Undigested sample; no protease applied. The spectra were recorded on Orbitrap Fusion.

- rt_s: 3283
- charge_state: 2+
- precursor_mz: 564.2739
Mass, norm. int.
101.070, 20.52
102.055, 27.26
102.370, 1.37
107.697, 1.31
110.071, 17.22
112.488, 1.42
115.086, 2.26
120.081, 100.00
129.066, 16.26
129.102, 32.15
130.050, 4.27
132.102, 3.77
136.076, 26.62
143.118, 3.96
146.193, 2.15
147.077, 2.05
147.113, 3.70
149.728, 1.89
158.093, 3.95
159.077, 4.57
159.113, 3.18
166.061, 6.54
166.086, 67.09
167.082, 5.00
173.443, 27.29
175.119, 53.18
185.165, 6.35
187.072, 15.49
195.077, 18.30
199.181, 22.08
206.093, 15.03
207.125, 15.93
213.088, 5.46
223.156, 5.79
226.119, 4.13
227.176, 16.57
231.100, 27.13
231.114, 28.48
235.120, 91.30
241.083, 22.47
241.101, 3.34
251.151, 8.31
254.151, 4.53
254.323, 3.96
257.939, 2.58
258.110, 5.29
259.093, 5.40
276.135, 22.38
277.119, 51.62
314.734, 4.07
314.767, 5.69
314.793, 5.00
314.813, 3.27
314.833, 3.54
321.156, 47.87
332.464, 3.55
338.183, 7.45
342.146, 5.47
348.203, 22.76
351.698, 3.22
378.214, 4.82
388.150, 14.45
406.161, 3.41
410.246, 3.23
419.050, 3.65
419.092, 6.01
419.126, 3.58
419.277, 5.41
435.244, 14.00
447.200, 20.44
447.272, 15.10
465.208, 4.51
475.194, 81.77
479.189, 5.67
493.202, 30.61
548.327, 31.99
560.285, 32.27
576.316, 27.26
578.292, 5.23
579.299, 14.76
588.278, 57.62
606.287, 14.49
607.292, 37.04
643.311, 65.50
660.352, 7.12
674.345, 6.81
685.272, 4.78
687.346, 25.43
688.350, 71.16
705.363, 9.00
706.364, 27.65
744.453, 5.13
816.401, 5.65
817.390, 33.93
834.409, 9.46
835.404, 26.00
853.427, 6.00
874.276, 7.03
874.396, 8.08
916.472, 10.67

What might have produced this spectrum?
{"EEPHLVEQF": 0.99}

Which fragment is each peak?
- y1, 166.086
- b2, 259.093
- b4, 493.202
- b5, 606.287
- b6, 705.363
- b7, 834.409
- y2-H2O, 276.135
- y2-NH3, 277.119
- y3-NH3, 406.161
- b2-H2O, 241.083
- b4-H2O, 475.194
- b5-H2O, 588.278
- b6-H2O, 687.346
- b7-H2O, 816.401
- a1, 102.055
- a2, 231.100
- a4, 465.208
- a5, 578.292
- int PHL, 348.203
- int PHLV, 447.272
- int PHLVE, 576.316
- Imm-Q, 101.070
- Imm-H, 110.071
- Imm-F, 120.081

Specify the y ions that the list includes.
y1.

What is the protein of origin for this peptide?
Peroxisomal biogenesis factor 19 (PEX19, P40855), residues 97 to 105.

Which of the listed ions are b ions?
b2, b4, b5, b6 and b7.

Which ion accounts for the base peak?
That's Imm-F at m/z 120.081, in other words the immonium ion of phenylalanine.